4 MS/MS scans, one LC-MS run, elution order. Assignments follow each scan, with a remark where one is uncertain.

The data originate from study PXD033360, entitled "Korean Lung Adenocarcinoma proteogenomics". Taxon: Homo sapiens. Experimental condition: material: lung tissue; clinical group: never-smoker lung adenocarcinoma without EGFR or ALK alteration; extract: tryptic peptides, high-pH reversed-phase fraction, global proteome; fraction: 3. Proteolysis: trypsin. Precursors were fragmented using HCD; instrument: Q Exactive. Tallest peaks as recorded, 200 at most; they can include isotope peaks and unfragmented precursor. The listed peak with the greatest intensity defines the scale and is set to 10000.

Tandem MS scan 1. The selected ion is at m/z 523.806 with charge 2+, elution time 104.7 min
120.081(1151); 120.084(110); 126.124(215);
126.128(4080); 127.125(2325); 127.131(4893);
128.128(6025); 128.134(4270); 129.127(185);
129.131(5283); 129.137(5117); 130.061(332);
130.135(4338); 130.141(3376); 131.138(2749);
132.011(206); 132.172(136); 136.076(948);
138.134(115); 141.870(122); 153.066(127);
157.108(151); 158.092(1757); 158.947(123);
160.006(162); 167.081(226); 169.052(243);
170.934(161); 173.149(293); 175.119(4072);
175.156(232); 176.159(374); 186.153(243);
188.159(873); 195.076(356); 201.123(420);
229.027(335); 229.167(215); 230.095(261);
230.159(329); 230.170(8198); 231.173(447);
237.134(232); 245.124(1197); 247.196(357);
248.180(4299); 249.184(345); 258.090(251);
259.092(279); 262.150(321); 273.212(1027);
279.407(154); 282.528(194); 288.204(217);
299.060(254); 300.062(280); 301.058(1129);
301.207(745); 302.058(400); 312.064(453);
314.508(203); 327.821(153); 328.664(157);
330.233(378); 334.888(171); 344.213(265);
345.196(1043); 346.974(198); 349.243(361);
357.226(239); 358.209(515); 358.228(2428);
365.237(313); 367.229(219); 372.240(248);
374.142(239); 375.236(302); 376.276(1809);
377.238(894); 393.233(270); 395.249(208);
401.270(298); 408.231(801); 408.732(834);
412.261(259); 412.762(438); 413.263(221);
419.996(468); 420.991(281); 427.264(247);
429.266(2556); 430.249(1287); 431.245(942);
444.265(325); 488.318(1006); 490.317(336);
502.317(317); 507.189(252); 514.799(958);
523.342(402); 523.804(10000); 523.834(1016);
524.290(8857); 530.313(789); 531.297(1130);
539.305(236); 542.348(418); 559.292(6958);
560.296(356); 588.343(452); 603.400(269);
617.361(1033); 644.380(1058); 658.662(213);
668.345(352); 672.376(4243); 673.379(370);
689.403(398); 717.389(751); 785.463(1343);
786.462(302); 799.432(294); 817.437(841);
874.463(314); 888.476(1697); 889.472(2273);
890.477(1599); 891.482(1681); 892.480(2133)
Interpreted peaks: 175.119 [y1 +R] | 262.150 [y2 +S] | 375.236 [y3 +L] | 488.318 [y4 +L] | 617.361 [y5 +E] | 301.207 [b1 +[+229.1629]-A] | 430.249 [b2 +E] | 559.292 [b3 +E] | 672.376 [b4 +L] | 785.463 [b5 +L] | 157.108 [y1-H2O] | 158.092 [y1-NH3] | 245.124 [y2-NH3] | 357.226 [y3-H2O] | 358.209 [y3-NH3] | 273.212 [a1] | 531.297 [a3] | 644.380 [a4] | 514.799 [parent-H2O²⁺] | 523.804 [parent²⁺] | 230.170 [tag ion] | 126.124 [tag reporter] | 126.128 [tag reporter] | 127.125 [tag reporter] | 127.131 [tag reporter] | 128.128 [tag reporter] | 128.134 [tag reporter] | 129.127 [tag reporter] | 129.131 [tag reporter] | 129.137 [tag reporter] | 130.135 [tag reporter] | 130.141 [tag reporter] | 131.138 [tag reporter] | 231.173 [tag ion iso1] | 560.296 [b3 iso1] | 673.379 [b4 iso1] | 786.462 [b5 iso1]
Putative IDs:
  [+229.1629]-AEELLSR (prob. 60%)
  [+229.1629]-AEEILSR (prob. 35%)
The sequence fits with Ile and with Leu.

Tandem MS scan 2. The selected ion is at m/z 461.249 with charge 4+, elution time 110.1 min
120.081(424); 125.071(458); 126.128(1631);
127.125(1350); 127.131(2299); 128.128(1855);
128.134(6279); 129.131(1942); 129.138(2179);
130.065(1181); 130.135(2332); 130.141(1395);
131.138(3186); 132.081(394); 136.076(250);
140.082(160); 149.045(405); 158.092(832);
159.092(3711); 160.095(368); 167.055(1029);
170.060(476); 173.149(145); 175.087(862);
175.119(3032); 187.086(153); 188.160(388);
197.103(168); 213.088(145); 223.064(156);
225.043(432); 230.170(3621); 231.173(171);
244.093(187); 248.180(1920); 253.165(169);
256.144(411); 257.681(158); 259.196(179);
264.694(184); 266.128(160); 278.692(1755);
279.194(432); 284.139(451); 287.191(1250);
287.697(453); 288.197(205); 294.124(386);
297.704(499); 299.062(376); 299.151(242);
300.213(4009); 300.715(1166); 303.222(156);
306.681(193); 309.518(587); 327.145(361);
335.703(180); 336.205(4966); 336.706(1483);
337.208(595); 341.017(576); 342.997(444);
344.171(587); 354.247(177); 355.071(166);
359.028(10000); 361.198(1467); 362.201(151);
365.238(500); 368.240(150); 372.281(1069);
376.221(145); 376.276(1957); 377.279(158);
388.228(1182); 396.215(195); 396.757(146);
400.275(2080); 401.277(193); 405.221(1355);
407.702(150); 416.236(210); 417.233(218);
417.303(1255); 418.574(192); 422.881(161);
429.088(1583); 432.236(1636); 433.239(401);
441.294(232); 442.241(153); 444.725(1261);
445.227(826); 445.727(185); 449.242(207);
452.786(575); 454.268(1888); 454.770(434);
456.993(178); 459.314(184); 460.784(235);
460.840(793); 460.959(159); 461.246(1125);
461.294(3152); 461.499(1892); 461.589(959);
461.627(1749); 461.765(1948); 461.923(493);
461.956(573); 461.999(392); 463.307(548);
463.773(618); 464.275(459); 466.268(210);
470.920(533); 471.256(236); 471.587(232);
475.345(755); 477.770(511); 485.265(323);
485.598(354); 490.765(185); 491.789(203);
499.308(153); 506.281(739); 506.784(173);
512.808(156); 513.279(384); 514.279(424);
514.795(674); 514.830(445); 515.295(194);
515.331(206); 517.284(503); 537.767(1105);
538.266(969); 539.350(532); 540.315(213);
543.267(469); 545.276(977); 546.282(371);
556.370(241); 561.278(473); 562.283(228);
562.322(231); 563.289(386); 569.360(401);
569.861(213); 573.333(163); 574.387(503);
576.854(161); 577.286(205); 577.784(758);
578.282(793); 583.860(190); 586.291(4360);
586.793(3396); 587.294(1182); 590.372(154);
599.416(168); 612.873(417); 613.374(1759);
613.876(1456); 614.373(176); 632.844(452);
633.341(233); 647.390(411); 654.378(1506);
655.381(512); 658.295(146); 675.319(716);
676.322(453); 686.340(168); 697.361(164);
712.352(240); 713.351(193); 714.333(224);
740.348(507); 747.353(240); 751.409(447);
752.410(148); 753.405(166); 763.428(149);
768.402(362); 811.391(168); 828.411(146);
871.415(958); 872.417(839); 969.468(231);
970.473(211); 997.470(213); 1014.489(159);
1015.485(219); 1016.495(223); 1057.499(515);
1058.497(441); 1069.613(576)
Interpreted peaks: 175.119 [y1 +R] | 361.198 [y2 +W] | 432.236 [y3 +A] | 561.278 [y4 +E] | 675.319 [y5 +N] | 444.725 [y7²⁺ +GR] | 537.767 [y8²⁺ +W] | 586.291 [y9²⁺ +P] | 287.191 [b1 +[+229.1629]-G] | 400.275 [b2 +L] | 278.692 [b3²⁺ +R] | 336.205 [b4²⁺ +D] | 477.770 [b6²⁺ +PW] | 506.281 [b7²⁺ +G] | 470.920 [b10³⁺ +RNE] | 158.092 [y1-NH3] | 344.171 [y2-NH3] | 543.267 [y4-H2O] | 658.295 [y5-NH3] | 407.702 [y6-NH3²⁺] | 871.415 [y7-NH3] | 1057.499 [y8-NH3] | 577.286 [y9-H2O²⁺] | 577.784 [y9-NH3²⁺] | 539.350 [b3-NH3] | 654.378 [b4-NH3] | 376.221 [b5-NH3²⁺] | 632.844 [b9-NH3²⁺] | 697.361 [b10-NH3²⁺] | 259.196 [a1] | 372.281 [a2] | 456.993 [parent-NH3⁴⁺] | 461.246 [parent⁴⁺] | 213.088 [int(DP)] | 244.093 [int(NE)] | 256.144 [int(PW-CO)] | 284.139 [int(PW)] | 740.348 [int(PWGRNE)] | 159.092 [Imm-W] | 230.170 [tag ion] | 126.128 [tag reporter] | 127.125 [tag reporter] | 127.131 [tag reporter] | 128.128 [tag reporter] | 128.134 [tag reporter] | 129.131 [tag reporter] | 129.138 [tag reporter] | 130.135 [tag reporter] | 130.141 [tag reporter] | 131.138 [tag reporter] | 160.095 [Imm-W iso1] | 231.173 [tag ion iso1] | 279.194 [b3²⁺ iso1] | 288.197 [b1 iso1] | 336.706 [b4²⁺ iso1] | 337.208 [b4²⁺ iso2] | 362.201 [y2 iso1] | 401.277 [b2 iso1] | 433.239 [y3 iso1] | 445.227 [y7²⁺ iso1] | 445.727 [y7²⁺ iso2] | 461.499 [parent⁴⁺ iso1] | 471.256 [b10³⁺ iso1] | 471.587 [b10³⁺ iso2] | 506.784 [b7²⁺ iso1] | 538.266 [y8²⁺ iso1] | 562.283 [y4 iso1] | 578.282 [y9-NH3²⁺ iso1] | 586.793 [y9²⁺ iso1] | 587.294 [y9²⁺ iso2] | 633.341 [b9-NH3²⁺ iso1] | 655.381 [b4-NH3 iso1] | 676.322 [y5 iso1] | 872.417 [y7-NH3 iso1] | 1058.497 [y8-NH3 iso1]
Putative IDs:
  [+229.1629]-GLRDPWGRNEAWR (prob. 99%)
PTMs: a TMT 6/10/11-plex tag on the N-terminus
Chemical formula: C79[13C]4H125N26[15N]O21
Intensity explained: 54%
Taxon: Homo sapiens
Order taken from the database: none

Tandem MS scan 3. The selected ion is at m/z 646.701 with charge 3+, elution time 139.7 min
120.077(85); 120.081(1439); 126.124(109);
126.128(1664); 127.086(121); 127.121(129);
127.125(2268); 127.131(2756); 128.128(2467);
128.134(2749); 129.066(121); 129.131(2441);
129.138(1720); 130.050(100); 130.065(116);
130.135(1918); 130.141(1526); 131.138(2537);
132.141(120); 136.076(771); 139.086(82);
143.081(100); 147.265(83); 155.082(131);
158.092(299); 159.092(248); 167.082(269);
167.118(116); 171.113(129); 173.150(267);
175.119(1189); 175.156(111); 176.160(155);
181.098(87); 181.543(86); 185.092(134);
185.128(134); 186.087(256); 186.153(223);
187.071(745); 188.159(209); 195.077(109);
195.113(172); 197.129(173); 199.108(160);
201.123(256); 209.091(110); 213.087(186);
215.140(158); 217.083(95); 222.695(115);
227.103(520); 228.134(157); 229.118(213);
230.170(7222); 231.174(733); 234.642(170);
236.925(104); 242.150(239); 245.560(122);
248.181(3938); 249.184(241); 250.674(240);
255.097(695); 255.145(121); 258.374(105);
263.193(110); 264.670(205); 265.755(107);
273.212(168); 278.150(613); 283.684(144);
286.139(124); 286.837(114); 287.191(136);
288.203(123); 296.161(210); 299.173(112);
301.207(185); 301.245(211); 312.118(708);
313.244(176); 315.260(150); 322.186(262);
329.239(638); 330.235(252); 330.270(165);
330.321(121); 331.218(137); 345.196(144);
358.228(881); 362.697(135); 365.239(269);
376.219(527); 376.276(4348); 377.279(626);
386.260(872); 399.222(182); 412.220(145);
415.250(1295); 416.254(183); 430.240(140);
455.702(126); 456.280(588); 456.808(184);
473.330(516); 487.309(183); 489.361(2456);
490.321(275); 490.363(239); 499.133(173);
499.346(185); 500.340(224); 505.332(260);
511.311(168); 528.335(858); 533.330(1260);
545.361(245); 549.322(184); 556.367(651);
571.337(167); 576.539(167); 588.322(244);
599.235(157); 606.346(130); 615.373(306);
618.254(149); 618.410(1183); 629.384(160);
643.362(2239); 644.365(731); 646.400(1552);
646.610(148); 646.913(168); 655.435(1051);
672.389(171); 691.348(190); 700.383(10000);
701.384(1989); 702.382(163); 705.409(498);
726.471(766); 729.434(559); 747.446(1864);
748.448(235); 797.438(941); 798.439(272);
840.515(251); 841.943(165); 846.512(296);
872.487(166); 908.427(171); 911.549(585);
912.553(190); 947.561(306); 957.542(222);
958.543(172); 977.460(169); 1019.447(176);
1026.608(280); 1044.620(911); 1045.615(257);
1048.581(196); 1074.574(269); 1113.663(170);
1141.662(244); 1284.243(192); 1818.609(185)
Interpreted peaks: 376.276 [y1 +K[+229.1629]] | 489.361 [y2 +L] | 747.446 [y4 +EE] | 846.512 [y5 +V] | 947.561 [y6 +T] | 1044.620 [y7 +P] | 1141.662 [y8 +P] | 571.337 [y8²⁺] | 358.228 [b1 +[+229.1629]-Q] | 415.250 [b2 +G] | 528.335 [b3 +L] | 643.362 [b4 +D] | 700.383 [b5 +G] | 797.438 [b6 +P] | 729.434 [y4-H2O] | 1026.608 [y7-H2O] | 511.311 [b3-NH3] | 1074.574 [b9-H2O] | 330.235 [a1] | 500.340 [a3] | 672.389 [a5] | 127.086 [int(GP-CO)] | 155.082 [int(GP)] | 167.118 [int(PP-CO)] | 171.113 [int(GL)] | 181.098 [int(PT-H2O)] | 195.113 [int(PP)] | 199.108 [int(PT)] | 201.123 [int(TV)] | 229.118 [int(LD)] | 278.150 [int(PPT-H2O)] | 286.139 [int(GLD)] | 296.161 [int(PPT)] | 230.170 [tag ion] | 126.124 [tag reporter] | 126.128 [tag reporter] | 127.121 [tag reporter] | 127.125 [tag reporter] | 127.131 [tag reporter] | 128.128 [tag reporter] | 128.134 [tag reporter] | 129.131 [tag reporter] | 129.138 [tag reporter] | 130.135 [tag reporter] | 130.141 [tag reporter] | 131.138 [tag reporter] | 132.141 [tag reporter iso1] | 231.174 [tag ion iso1] | 377.279 [y1 iso1] | 416.254 [b2 iso1] | 490.363 [y2 iso1] | 644.365 [b4 iso1] | 701.384 [b5 iso1] | 702.382 [b5 iso2] | 748.448 [y4 iso1] | 798.439 [b6 iso1] | 1045.615 [y7 iso1]
Putative IDs:
  [+229.1629]-QGLDGPPPTVEELK[+229.1629] (prob. 99%)
PTMs: a TMT 6/10/11-plex tag on the N-terminus and a TMT 6/10/11-plex tag on K14
Chemical formula: C81[13C]8H146N18[15N]2O27
Intensity explained: 65%
Taxon: Homo sapiens
Order taken from the database: none

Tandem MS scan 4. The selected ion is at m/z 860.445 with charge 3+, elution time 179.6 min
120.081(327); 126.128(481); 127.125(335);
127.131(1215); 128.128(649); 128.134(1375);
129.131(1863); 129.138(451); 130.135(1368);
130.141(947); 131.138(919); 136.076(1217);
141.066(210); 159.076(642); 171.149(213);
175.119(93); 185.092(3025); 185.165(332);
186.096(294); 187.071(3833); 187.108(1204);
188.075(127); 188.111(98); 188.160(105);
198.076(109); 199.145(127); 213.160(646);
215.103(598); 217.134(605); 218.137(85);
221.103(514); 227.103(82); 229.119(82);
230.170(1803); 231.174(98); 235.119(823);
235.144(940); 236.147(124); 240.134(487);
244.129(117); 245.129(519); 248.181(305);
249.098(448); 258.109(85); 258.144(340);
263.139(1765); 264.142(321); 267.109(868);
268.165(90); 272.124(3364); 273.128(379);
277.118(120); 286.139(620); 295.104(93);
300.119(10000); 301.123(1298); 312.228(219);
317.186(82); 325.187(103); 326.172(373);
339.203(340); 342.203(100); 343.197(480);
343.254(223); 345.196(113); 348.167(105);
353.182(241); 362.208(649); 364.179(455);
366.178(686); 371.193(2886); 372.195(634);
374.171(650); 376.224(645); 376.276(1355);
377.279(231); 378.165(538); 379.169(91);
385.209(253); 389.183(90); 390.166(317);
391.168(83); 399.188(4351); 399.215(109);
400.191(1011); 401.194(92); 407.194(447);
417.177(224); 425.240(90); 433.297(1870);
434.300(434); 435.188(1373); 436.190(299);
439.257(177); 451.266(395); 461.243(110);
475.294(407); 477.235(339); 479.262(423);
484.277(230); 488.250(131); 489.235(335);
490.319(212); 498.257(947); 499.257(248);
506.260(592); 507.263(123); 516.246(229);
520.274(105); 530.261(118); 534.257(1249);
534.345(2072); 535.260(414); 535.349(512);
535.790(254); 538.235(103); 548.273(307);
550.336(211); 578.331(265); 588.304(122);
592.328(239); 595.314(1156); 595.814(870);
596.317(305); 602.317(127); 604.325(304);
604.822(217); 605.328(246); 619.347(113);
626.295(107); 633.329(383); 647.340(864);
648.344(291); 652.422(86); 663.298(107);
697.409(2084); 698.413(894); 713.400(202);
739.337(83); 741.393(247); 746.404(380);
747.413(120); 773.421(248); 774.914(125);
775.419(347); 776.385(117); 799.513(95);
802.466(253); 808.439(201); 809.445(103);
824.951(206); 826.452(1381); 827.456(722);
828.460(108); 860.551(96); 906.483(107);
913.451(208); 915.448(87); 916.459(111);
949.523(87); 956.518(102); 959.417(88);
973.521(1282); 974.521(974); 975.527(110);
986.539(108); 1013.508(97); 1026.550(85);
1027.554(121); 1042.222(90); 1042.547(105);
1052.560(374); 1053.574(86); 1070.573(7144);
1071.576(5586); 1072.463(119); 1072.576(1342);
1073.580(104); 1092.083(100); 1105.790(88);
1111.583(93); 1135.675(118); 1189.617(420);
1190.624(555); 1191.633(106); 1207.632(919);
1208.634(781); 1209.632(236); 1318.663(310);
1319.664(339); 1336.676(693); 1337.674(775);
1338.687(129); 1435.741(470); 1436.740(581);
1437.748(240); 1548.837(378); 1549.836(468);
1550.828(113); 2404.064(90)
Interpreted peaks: 376.276 [y1 +K[+229.1629]] | 433.297 [y2 +G] | 534.345 [y3 +T] | 697.409 [y4 +Y] | 826.452 [y5 +E] | 973.521 [y6 +F] | 1070.573 [y7 +P] | 535.790 [y7²⁺] | 1207.632 [y8 +H] | 604.325 [y8²⁺] | 1336.676 [y9 +E] | 1435.741 [y10 +V] | 1548.837 [y11 +L] | 774.914 [y11²⁺] | 185.092 [b2 +[+42.0106]-AA] | 300.119 [b3 +D] | 399.188 [b4 +V] | 498.257 [b5 +V] | 808.439 [y5-H2O] | 1052.560 [y7-H2O] | 1189.617 [y8-H2O] | 595.314 [y8-H2O²⁺] | 1318.663 [y9-H2O] | 272.124 [a3] | 371.193 [a4] | 141.066 [int(TG-H2O)] | 159.076 [int(TG)] | 171.149 [int(VV-CO)] | 185.165 [int(VL-CO)] | 187.071 [int(AD)] | 187.108 [int(DV-CO)] | 199.145 [int(VV)] | 213.160 [int(VL)] | 215.103 [int(DV)] | 217.134 [int(PF-CO)] | 229.119 [int(VE)] | 235.119 [int(HP)] | 235.144 [int(VY-CO)] | 245.129 [int(PF)] | 249.098 [int(EH-H2O)] | 263.139 [int(VY)] | 267.109 [int(EH)] | 277.118 [int(FE)] | 286.139 [int(ADV)] | 312.228 [int(VLV)] | 342.203 [int(LVE)] | 348.167 [int(VEH-H2O)] | 362.208 [int(VYV)] | 366.178 [int(VEH)] | 374.171 [int(PFE)] | 376.224 [int(YVL)] | 378.165 [int(DVY)] | 385.209 [int(ADVV)] | 435.188 [int(GDVY)] | 475.294 [int(VYVL)] | 477.235 [int(DVYV)] | 479.262 [int(LVEH)] | 120.081 [Imm-F] | 136.076 [Imm-Y] | 230.170 [tag ion] | 126.128 [tag reporter] | 127.125 [tag reporter] | 127.131 [tag reporter] | 128.128 [tag reporter] | 128.134 [tag reporter] | 129.131 [tag reporter] | 129.138 [tag reporter] | 130.135 [tag reporter] | 130.141 [tag reporter] | 131.138 [tag reporter] | 186.096 [b2 iso1] | 188.075 [int(AD) iso1] | 188.111 [int(DV-CO) iso1] | 218.137 [int(PF-CO) iso1] | 231.174 [tag ion iso1] | 236.147 [int(VY-CO) iso1] | 264.142 [int(VY) iso1] | 273.128 [a3 iso1] | 301.123 [b3 iso1] | 372.195 [a4 iso1] | 377.279 [y1 iso1] | 379.169 [int(DVY) iso1] | 400.191 [b4 iso1] | 401.194 [b4 iso2] | 434.300 [y2 iso1] | 436.190 [int(GDVY) iso1] | 499.257 [b5 iso1] | 535.349 [y3 iso1] | 595.814 [y8-H2O²⁺ iso1] | 596.317 [y8-H2O²⁺ iso2] | 604.822 [y8²⁺ iso1] | 605.328 [y8²⁺ iso2] | 698.413 [y4 iso1] | 809.445 [y5-H2O iso1] | 827.456 [y5 iso1] | 828.460 [y5 iso2] | 974.521 [y6 iso1] | 975.527 [y6 iso2] | 1071.576 [y7 iso1] | 1072.576 [y7 iso2] | 1073.580 [y7 iso3] | 1190.624 [y8-H2O iso1] | 1191.633 [y8-H2O iso2] | 1208.634 [y8 iso1] | 1209.632 [y8 iso2] | 1319.664 [y9-H2O iso1] | 1337.674 [y9 iso1] | 1338.687 [y9 iso2] | 1436.740 [y10 iso1] | 1437.748 [y10 iso2] | 1549.836 [y11 iso1] | 1550.828 [y11 iso2]
Putative IDs:
  [+42.0106]-AADVVGDVYVLVEHPFEYTGK[+229.1629] (prob. 99%)
PTMs: acetylation on the N-terminus and a TMT 6/10/11-plex tag on K21
Chemical formula: C117[13C]4H180N25[15N]O36
Intensity explained: 85%
Taxon: Homo sapiens
Order taken from the database: A1-A2, G6-V10